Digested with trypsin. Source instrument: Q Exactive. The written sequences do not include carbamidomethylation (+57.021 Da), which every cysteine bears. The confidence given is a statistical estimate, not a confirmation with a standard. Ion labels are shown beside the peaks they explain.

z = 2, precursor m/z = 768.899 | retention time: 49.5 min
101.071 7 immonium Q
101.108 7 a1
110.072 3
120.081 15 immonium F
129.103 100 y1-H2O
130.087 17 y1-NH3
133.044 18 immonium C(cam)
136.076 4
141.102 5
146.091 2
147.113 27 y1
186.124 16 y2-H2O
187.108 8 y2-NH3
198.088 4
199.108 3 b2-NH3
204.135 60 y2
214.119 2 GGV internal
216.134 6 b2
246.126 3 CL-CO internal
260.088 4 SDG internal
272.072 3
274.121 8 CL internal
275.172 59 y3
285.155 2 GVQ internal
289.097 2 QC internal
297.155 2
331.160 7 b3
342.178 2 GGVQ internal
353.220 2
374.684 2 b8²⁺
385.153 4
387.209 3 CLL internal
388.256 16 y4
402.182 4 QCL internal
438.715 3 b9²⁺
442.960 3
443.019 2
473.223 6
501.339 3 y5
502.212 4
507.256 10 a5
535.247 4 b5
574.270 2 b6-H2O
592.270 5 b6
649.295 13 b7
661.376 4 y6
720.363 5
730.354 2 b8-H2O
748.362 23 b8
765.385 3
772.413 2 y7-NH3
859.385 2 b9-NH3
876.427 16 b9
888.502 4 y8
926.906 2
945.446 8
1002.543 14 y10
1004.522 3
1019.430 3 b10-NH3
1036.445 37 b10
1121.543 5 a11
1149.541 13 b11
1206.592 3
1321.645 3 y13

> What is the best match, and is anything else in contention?
KSDGFGGVQCLLAGK [very high, 99%]

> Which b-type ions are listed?
b2, b3, b5, b6, b7, b8, b9, b10 and b11.

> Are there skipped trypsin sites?
The peptide has 1, after K1.

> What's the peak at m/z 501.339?
The peak at m/z 501.339 is assigned to y5, which represents the last 5 residues (LLAGK), charge 1+.

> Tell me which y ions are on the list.
y1, y2, y3, y4, y5, y6, y8, y10 and y13.